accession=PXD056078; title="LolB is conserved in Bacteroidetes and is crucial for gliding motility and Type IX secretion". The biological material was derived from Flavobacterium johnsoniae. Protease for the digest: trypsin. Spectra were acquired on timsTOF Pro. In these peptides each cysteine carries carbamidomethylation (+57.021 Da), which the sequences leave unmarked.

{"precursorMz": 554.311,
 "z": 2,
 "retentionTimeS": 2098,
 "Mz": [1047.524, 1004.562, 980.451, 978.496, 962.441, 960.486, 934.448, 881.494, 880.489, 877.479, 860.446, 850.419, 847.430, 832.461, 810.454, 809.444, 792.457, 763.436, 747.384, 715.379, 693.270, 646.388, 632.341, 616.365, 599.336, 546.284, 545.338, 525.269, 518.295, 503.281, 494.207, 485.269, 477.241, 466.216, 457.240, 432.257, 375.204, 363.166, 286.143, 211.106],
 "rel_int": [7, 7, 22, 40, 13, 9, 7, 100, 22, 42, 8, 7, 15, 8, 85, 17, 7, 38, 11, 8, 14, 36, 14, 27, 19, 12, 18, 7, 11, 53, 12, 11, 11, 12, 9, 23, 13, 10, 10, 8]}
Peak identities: b2-NH3 (211.106) | y4 (432.257) | y5 (545.338) | y6 (646.388) | b7-H2O (715.379) | y7 (809.444) | y8 (880.489)
Assignment: NLAYTIGLSR
Confidence: high, 99%
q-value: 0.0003 | Observed mass: 1106.607 Da
Probably co-isolated: MTNFIKENL (2+, m/z 555.29): b4 (494.207) | y4 (503.281) | y5 (616.365) | y6 (763.436) | y7 (877.479)